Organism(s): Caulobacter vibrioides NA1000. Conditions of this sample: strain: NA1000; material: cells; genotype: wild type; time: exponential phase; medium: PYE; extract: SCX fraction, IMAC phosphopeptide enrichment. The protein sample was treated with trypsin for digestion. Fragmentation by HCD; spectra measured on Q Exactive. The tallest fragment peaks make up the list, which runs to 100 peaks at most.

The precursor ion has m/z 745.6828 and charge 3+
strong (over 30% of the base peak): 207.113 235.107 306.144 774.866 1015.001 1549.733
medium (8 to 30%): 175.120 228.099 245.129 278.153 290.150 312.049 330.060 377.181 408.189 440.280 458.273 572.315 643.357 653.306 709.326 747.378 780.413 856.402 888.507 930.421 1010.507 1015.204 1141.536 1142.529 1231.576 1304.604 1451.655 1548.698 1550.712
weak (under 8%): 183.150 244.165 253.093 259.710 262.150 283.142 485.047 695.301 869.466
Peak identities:
ion	m/z
y1	175.120
y2	262.150
y4	458.273
y5	572.315
y6	643.357
y7	780.413
y9	1010.507
y10	1141.536
y11	1304.604
y12	1451.655
y13	1548.698
y13^2	774.866
y14^2	856.402
b2	235.107
b3	306.144
b4	377.181
y2-17	245.129
a2	207.113
a3	278.153
ANP internal	283.142
FAA internal	290.150
FYP internal	408.189
y10 13C	1142.529
Top candidate: SFAAFYPFYMTEHANPVSR [very high]
Mods: none
Elemental formula: C105H143N25O28S
Share of listed intensity explained: 70%
Protein: DUF962 domain-containing protein (CCNA_03266, A0A0H3CEF9)
Position in protein: 15-33
Species: Caulobacter vibrioides
Precursor neutral mass: 2234.027 Da
Residues whose order the peaks leave open: S1-F2, T11-E12, P16-V17